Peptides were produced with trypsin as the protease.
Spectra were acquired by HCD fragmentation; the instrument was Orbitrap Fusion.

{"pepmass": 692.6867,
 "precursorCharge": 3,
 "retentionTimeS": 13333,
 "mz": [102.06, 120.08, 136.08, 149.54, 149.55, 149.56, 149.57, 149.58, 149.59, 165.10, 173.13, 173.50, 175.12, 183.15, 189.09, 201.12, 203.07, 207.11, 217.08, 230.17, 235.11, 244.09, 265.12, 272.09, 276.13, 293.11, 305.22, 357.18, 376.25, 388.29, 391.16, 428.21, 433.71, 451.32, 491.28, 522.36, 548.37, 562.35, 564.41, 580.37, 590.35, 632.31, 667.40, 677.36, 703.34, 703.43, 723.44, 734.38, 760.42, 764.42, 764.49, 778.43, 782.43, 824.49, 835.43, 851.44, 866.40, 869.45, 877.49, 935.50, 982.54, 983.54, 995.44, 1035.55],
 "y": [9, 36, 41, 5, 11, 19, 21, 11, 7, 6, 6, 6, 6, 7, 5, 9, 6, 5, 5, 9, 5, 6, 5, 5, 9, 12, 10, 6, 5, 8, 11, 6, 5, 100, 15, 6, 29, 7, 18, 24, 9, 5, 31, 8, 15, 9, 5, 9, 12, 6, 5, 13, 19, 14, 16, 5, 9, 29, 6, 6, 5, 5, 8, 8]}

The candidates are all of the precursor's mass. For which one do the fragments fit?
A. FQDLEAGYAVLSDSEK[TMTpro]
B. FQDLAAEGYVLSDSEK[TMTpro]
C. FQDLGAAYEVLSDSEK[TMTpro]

Choose C, FQDLGAAYEVLSDSEK[TMTpro].

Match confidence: 99%
Fragment ions:
mz,ion
451.32,y1 +K[TMTpro]
580.37,y2 +E
667.40,y3 +S
782.43,y4 +D
869.45,y5 +S
982.54,y6 +L
276.13,b2 +FQ
391.16,b3 +D
632.31,b6 +LGA
703.34,b7 +A
866.40,b8 +Y
995.44,b9 +E
562.35,y2-18
764.42,y4-18
851.44,y5-18
173.13,LS-28 internal
189.09,SE-28 internal
201.12,LS internal
203.07,SD internal
207.11,AY-28 internal
217.08,SE internal
235.11,AY internal
244.09,QD internal
265.12,YE-28 internal
293.11,YE internal
357.18,QDL internal
102.06,imm E
120.08,imm F
136.08,imm Y
305.22,whole tag
983.54,y6 iso1